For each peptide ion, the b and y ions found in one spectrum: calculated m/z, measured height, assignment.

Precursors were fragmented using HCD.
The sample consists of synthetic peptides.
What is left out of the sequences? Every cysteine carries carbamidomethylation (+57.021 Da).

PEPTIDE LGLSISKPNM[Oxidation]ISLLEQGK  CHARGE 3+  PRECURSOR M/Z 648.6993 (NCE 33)
147.1128 0.64 y1
171.1128 0.80 b2
204.1343 0.66 y2
284.1969 0.30 b3
332.1928 0.36 y3
371.2289 0.22 b4
461.2354 0.40 y4
574.3195 0.34 y5
623.3290 0.68 y11^2
687.3765 0.50 y12^2
730.8925 0.61 y13^2
774.4356 0.70 y7
787.4346 0.46 y14^2
830.9506 1.00 y15^2
887.4926 0.37 y16^2
916.0033 0.45 y17^2
1245.6508 0.72 y11

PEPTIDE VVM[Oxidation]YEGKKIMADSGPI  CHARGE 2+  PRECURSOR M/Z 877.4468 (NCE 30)
199.1441 0.16 b2
229.1547 1.00 y2
286.1761 0.20 y3
346.1795 0.25 b3
373.2082 0.06 y4
488.2351 0.06 y5
509.2428 0.05 b4
559.2722 0.08 y6
690.3127 0.06 y7
763.3731 0.06 b14^2
778.3784 0.18 y14^2
803.3968 0.05 y8
931.4918 0.08 y9
1064.5809 0.05 b9
1116.6082 0.14 y11
1245.6508 0.08 y12
1266.6584 0.05 b11
1408.7141 0.06 y13
1525.7389 0.07 b14

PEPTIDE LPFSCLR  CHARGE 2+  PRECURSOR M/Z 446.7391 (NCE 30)
175.1190 0.04 y1
211.1441 0.08 b2
288.2030 0.02 y2
341.6707 0.01 y5^2
358.2125 0.01 b3
390.1971 1.00 y6^2
445.2445 0.01 b4
448.2337 0.06 y3
535.2657 0.64 y4
605.2752 0.01 b5
682.3341 0.89 y5
779.3868 0.40 y6